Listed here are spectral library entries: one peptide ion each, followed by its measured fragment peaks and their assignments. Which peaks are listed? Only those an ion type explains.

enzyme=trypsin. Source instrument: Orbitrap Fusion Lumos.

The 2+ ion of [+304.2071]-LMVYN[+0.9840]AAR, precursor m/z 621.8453
229.129 = 53 "y2-NH3"
246.157 = 31 "y2"
300.166 = 33 "y3-NH3"
305.213 = 83 "tag ion"
317.192 = 1000 "y3"
390.303 = 58 "a1"
415.192 = 57 "y4-NH3"
418.297 = 145 "b1"
432.219 = 252 "y4"
549.337 = 179 "b2"
595.283 = 44 "y5"
648.406 = 195 "b3"
811.467 = 71 "b4"
825.390 = 50 "y7"
926.497 = 141 "b5"
997.532 = 34 "b6"
Confidence: secure, 99%

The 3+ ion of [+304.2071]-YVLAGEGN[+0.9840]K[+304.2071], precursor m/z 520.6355
159.076 = 108 "int(GE-CO)"
187.071 = 175 "int(GE)"
226.164 = 31 "y1++"
283.676 = 53 "y2++"
305.213 = 161 "tag ion"
396.214 = 34 "y5-H2O++"
440.283 = 75 "a1"
451.320 = 642 "y1"
468.277 = 453 "b1"
539.350 = 83 "a2"
566.345 = 278 "y2"
567.345 = 1000 "b2"
623.367 = 521 "y3"
680.429 = 644 "b3"
751.468 = 190 "b4"
808.490 = 159 "b5"
809.432 = 89 "y5"
Confidence: secure, 99%

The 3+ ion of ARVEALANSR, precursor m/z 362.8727
158.093 = 89 "y1-NH3"
175.119 = 149 "y1"
211.119 = 72 "b2-NH3"
228.145 = 65 "b2"
245.124 = 88 "y2-NH3"
262.151 = 131 "y2"
327.214 = 70 "b3"
359.166 = 190 "y3-NH3"
376.193 = 422 "y3"
428.262 = 142 "a4"
430.206 = 92 "y4-NH3"
447.231 = 1000 "y4"
456.256 = 646 "b4"
499.299 = 446 "a5"
527.293 = 772 "b5"
560.312 = 89 "y5"
612.385 = 216 "a6"
640.376 = 187 "b6"
Confidence: secure, 99%